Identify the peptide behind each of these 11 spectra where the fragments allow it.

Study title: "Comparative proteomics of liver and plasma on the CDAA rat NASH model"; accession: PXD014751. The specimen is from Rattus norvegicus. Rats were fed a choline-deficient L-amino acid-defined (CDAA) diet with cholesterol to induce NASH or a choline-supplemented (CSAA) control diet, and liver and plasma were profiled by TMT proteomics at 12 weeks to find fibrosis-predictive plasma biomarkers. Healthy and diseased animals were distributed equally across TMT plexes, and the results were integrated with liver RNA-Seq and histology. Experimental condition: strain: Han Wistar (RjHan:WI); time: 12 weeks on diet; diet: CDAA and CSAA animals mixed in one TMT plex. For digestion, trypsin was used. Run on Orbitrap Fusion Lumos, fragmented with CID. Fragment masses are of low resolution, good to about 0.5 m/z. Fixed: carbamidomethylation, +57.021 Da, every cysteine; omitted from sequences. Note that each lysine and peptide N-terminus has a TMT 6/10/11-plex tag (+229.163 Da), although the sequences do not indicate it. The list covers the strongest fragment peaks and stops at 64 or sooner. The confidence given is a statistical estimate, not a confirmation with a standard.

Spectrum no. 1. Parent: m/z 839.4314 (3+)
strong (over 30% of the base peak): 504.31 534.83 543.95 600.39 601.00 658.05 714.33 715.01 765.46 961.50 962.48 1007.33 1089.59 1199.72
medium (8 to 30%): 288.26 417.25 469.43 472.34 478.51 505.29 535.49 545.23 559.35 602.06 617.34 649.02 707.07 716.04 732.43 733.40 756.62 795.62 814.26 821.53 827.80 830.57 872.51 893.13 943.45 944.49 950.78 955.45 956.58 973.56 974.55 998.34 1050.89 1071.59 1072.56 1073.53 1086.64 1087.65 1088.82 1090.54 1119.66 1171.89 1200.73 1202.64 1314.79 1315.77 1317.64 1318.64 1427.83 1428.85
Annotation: 288.26 y2, 417.25 y3, 504.31 y4, 617.34 y5, 732.43 y6, 961.50 y8, 1089.59 y9, 1202.64 y10, 1317.64 y11, 472.34 b2, 559.35 b3, 872.51 b6, 973.56 b7, 1086.64 b8, 543.95 b8++, 1199.72 b9, 1314.79 b10, 658.05 b10++, 1427.83 b11, 714.33 b11++, 893.13 b14++, 950.78 b15++, 1007.33 b16++, 1050.89 b17++, 1171.89 b19++, 943.45 y8-H2O, 1071.59 y9-H2O, 1072.56 y9-NH3, 707.07 y12-H2O++, 955.45 b7-H2O, 649.02 b10-H2O++, 600.39 y5-NH3 or b9++, 505.29 y4 isotope, 733.40 y6 isotope, 956.58 b7-H2O isotope, 962.48 y8 isotope, 974.55 b7 isotope, 1073.53 y9-NH3 isotope, 1087.65 b8 isotope, 1090.54 y9 isotope, 1200.73 b9 isotope, 1315.77 b10 isotope, 1318.64 y11 isotope, 1428.85 b11 isotope
First choice: EISPDTTLLDLQNN[Deamidated]DISELR
Estimated probability: 0.85
Alternatives: EISPDTTLLDLQN[Deamidated]NDISELR (confidence 0.10)
The peaks do not settle the modification site.

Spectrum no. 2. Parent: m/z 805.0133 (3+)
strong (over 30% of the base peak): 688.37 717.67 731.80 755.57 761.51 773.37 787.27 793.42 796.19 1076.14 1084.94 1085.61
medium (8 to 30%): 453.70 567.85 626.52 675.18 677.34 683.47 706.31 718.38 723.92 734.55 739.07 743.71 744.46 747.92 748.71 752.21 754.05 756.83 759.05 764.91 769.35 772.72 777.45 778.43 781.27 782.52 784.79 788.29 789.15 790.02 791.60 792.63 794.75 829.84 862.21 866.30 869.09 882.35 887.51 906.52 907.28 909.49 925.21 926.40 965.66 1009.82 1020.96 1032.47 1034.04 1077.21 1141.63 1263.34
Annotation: 777.45 b5, 906.52 b6, 683.47 b10++, 747.92 b11++, 1084.94 b17++, 1141.63 b18++, 1076.14 b17-H2O++
First choice: SLTM[Oxidation]VEDNDDEEEDGDELL
Estimated probability: 0.60

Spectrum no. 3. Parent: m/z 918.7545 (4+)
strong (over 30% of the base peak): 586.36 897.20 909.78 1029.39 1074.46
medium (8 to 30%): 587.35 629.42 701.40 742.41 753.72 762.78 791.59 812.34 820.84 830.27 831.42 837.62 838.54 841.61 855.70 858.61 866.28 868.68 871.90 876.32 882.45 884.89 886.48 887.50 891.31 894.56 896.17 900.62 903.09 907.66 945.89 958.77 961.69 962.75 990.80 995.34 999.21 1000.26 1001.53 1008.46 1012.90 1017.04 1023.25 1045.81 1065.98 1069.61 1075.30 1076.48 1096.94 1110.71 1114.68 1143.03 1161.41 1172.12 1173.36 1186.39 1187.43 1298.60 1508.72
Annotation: 586.36 y3, 701.40 y4, 830.27 y5, 1045.81 y15++, 1074.46 y16++, 629.42 b5, 742.41 b6, 1000.26 b8, 841.61 b15++, 999.21 b18++, 1114.68 b20++, 812.34 y5-H2O, 1186.39 b10 or y18++, 587.35 y3 isotope
First choice: ISAGAIEESVLSHGTVTDCAVVGKEDPLK selected as M+2
Estimated probability: 0.99

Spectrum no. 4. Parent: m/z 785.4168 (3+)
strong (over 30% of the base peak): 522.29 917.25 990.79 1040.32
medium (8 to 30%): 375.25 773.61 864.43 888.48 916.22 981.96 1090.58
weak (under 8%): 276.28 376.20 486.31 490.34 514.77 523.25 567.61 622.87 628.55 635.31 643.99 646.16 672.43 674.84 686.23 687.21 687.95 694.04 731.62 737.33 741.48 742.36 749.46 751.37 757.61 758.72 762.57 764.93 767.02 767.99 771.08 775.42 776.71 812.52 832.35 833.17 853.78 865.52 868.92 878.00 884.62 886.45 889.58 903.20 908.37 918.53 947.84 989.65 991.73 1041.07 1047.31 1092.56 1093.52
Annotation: 276.28 y2, 375.25 y3, 522.29 y4, 635.31 y5, 749.46 y6, 864.43 y7, 1092.56 y9, 741.48 b5, 888.48 b6, 989.65 b7, 917.25 b15++, 990.79 b16++, 1040.32 b17++, 1090.58 b18++, 981.96 b16-H2O++ or b16-NH3++, 523.25 y4 isotope, 742.36 b5 isotope, 865.52 y7 isotope, 889.58 b6 isotope, 1093.52 y9 isotope
First choice: VVAELFTGSEDLDNIFVTR
Estimated probability: 0.99

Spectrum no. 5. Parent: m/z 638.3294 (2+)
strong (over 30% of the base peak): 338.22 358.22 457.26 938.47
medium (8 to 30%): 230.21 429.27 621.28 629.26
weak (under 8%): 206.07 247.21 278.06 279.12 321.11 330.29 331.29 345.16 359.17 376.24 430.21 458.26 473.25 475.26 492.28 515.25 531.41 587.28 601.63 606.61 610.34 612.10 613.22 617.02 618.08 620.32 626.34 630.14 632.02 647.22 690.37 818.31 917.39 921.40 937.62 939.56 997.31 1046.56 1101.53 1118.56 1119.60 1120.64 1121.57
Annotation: 338.22 y2, 818.31 y7, 917.39 y8, 359.17 b1, 458.26 b2, 938.47 b7, 1101.53 b8, 321.11 y2-NH3, 921.40 b7-NH3, 939.56 b7 isotope
First choice: EVGNPPDYR
Estimated probability: 0.99

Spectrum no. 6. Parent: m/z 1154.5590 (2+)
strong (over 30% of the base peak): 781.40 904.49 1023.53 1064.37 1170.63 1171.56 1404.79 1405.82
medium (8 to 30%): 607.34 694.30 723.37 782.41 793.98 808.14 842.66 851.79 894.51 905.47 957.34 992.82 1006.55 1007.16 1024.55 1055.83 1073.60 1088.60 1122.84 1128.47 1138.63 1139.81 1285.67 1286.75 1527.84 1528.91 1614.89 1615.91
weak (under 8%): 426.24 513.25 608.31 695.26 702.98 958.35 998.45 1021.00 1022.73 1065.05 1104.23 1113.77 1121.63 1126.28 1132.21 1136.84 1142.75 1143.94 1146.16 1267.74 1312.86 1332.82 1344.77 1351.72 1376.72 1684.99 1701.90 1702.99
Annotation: 607.34 y5, 694.30 y6, 904.49 y8, 1138.63 y10, 1285.67 y11, 1527.84 y13, 781.40 b4, 894.51 b5, 1023.53 b6, 1170.63 b7, 1404.79 b9, 702.98 b9++, 1614.89 b11, 808.14 b11++, 1701.90 b12, 1064.37 b16++, 1121.63 y10-NH3, 1142.75 a7, 1376.72 a9, 1006.55 b15++ or b6-NH3, 782.41 b4 isotope, 905.47 y8 isotope, 1139.81 y10 isotope, 1171.56 b7 isotope, 1405.82 b9 isotope, 1528.91 y13 isotope, 1702.99 b12 isotope
First choice: SYWDLEFPHPISPNVDY
Estimated probability: 0.99

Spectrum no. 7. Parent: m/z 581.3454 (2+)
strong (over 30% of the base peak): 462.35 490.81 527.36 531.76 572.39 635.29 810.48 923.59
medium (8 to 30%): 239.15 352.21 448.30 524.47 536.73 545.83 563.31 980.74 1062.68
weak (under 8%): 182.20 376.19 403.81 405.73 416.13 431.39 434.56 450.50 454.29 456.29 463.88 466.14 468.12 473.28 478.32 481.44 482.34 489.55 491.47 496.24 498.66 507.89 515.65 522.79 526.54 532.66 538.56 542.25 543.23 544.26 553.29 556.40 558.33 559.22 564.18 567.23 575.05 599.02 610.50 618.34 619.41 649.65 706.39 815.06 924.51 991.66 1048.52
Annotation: 182.20 y1, 239.15 y2, 352.21 y3, 635.29 y5, 706.39 y6, 456.29 b2, 527.36 b3, 810.48 b5, 923.59 b6, 980.74 b7, 572.39 p-H2O++, 924.51 b6 isotope
First choice: LLAPWIGY
Estimated probability: 0.99

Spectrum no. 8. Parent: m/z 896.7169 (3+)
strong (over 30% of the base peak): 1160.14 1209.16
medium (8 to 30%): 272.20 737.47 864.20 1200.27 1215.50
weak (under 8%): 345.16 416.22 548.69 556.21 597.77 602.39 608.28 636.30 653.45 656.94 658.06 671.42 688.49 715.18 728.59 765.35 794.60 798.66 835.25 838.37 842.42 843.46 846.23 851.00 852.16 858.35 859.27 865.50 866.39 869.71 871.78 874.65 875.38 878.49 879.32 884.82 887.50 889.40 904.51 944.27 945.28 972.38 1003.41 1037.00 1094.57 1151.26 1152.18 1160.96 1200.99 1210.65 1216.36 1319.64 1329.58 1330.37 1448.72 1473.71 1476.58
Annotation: 272.20 y2, 1003.41 y8, 1215.50 y10, 1329.58 y11, 1476.58 y12, 556.21 b7++, 1473.71 b10, 737.47 b10++, 843.46 b12++, 972.38 b14++, 1209.16 b18++, 653.45 b4-H3PO4, 688.49 b10-H3PO4++, 1160.14 b18-H3PO4++, 1200.27 b18-H2O++, 864.20 p-H3PO4+++, 1216.36 y10 isotope
First choice: RVS[Phospho]VCAETFNPDEEEDNDPR
Estimated probability: 0.35
Alternatives: RVSVCAET[Phospho]FNPDEEEDNDPR (confidence 0.30)
The peaks do not settle the modification site.

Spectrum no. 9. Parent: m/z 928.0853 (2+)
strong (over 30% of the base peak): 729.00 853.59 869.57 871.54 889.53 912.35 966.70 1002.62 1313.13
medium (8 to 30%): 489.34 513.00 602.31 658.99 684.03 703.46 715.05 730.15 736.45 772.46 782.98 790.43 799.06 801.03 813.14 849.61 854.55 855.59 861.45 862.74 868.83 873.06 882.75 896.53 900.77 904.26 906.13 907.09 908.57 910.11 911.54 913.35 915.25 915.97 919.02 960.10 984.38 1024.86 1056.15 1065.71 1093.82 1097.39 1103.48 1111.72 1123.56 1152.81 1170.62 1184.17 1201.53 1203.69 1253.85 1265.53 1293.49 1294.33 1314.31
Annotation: 853.59 y6, 966.70 y7, 1065.71 y8, 1152.81 y9, 1253.85 y10, 684.03 y11++, 489.34 b3, 602.31 b4, 703.46 b5, 790.43 b6, 889.53 b7, 1002.62 b8, 729.00 b10++, 869.57 b13++, 772.46 b6-H2O, 871.54 b7-H2O, 919.02 p-H2O++, 854.55 y6 isotope
First choice: GTTITSVLPKPALV
Estimated probability: 0.99

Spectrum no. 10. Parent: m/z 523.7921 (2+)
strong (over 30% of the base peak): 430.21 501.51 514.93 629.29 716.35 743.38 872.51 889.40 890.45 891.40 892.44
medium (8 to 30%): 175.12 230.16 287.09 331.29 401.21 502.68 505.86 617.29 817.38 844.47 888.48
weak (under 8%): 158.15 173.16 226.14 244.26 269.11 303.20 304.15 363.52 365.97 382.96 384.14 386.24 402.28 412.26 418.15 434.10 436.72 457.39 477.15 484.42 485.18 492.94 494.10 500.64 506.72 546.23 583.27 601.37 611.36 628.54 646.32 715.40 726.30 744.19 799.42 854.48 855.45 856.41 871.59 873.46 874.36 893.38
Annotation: 175.12 y1, 304.15 y2, 418.15 y3, 546.23 y4, 617.29 y5, 716.35 y6, 331.29 b1, 430.21 b2, 629.29 b4, 743.38 b5, 872.51 b6, 158.15 y1-NH3, 287.09 y2-NH3, 401.21 y3-NH3, 412.26 b2-H2O, 611.36 b4-H2O, 726.30 b5-NH3, 854.48 b6-H2O, 303.20 a1, 601.37 a4, 715.40 a5, 844.47 a6, 514.93 p-H2O++, 744.19 b5 isotope, 873.46 b6 isotope
First choice: TVAQNER
Estimated probability: 0.99

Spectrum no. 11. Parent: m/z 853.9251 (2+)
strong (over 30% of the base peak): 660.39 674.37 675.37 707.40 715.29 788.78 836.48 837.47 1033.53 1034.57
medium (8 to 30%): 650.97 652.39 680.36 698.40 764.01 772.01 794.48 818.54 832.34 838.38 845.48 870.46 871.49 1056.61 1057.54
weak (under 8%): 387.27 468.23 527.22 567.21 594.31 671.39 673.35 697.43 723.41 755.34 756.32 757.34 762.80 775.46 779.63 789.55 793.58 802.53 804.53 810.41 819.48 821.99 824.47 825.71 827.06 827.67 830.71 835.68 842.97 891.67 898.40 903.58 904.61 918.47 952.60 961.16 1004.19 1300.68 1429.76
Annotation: 1033.53 y8, 674.37 b4, 870.46 b6, 1056.61 b7, 918.47 y7-H2O, 675.37 b4 isotope
First choice: TDDIPVWDQEFL
Estimated probability: 0.50